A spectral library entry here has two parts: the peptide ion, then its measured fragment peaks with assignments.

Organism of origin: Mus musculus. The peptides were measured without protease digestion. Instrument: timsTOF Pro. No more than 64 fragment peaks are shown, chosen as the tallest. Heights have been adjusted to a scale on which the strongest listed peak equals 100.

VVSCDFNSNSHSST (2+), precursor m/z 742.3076
(306.072 | 3) "int(SCD)"
(425.148 | 3)
(431.181 | 7) "y4"
(453.140 | 4) "int(SCDF)"
(500.203 | 3) "y5-H2O"
(504.204 | 14) "b5"
(518.216 | 11) "y5"
(522.197 | 5)
(552.204 | 3)
(596.192 | 3)
(616.210 | 3)
(619.180 | 4)
(623.274 | 3)
(632.261 | 10) "y6"
(634.236 | 9) "y12-H2O++"
(635.218 | 4)
(635.793 | 3)
(639.256 | 3) "b12++"
(640.281 | 4)
(643.253 | 11) "y12++"
(654.221 | 4)
(666.251 | 5)
(692.598 | 3)
(710.139 | 3)
(719.284 | 25) "y7"
(735.299 | 3)
(744.031 | 3)
(744.231 | 3)
(765.304 | 7) "b7"
(807.170 | 3)
(815.320 | 3) "y8-H2O"
(833.324 | 36) "y8"
(834.307 | 4)
(843.611 | 4)
(855.273 | 5)
(929.460 | 4)
(931.414 | 3)
(948.059 | 3)
(962.413 | 4) "y9-H2O"
(963.307 | 3)
(975.414 | 3)
(980.407 | 12) "y9"
(983.530 | 3)
(992.353 | 10)
(1061.443 | 3)
(1078.381 | 6) "y10-NH3"
(1080.318 | 4)
(1095.427 | 19) "y10"
(1148.406 | 4)
(1166.443 | 6)
(1198.437 | 15) "y11"
(1249.434 | 9)
(1251.424 | 7)
(1267.449 | 3) "y12-H2O"
(1268.465 | 17) "y12-NH3"
(1284.900 | 4)
(1285.471 | 100) "y12"
(1286.123 | 9)
(1286.348 | 5)
(1384.533 | 15) "y13"
(1465.581 | 8)
(1485.688 | 14)
(1850.654 | 3)
(2100.839 | 3)
Certainty: 0.99

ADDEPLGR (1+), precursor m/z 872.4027
(220.780 | 4)
(339.094 | 12)
(345.224 | 4) "y3"
(355.228 | 13)
(361.793 | 4)
(403.142 | 7)
(409.202 | 4)
(425.249 | 7) "y4-NH3"
(426.118 | 7)
(432.143 | 7)
(439.070 | 10)
(442.276 | 47) "y4"
(442.361 | 12)
(484.295 | 9)
(489.196 | 8)
(524.281 | 10)
(525.228 | 9)
(542.260 | 11)
(549.236 | 5)
(553.310 | 16) "y5-H2O"
(571.150 | 6)
(571.313 | 100) "y5"
(605.294 | 6)
(608.328 | 13)
(613.255 | 10)
(615.162 | 12)
(617.285 | 7)
(627.246 | 9)
(635.980 | 13)
(639.355 | 6)
(641.274 | 15) "b6"
(659.209 | 5)
(661.927 | 6)
(684.365 | 12)
(686.246 | 8)
(686.341 | 47) "y6"
(687.902 | 4)
(689.348 | 4)
(722.858 | 8)
(732.396 | 12)
(754.373 | 4)
(767.362 | 8)
(774.925 | 6)
(784.346 | 9) "y7-NH3"
(791.529 | 13)
(793.363 | 16)
(795.891 | 6)
(797.751 | 6)
(801.386 | 4) "y7"
(817.663 | 10)
(831.352 | 10)
(847.030 | 7)
(854.384 | 13) "p-H2O"
(855.012 | 8)
(856.281 | 9)
(863.887 | 4)
(866.686 | 5)
(874.081 | 3)
(875.322 | 5)
(876.038 | 3)
(876.559 | 4)
(892.679 | 13)
(901.062 | 13)
(905.440 | 8)
Certainty: 0.99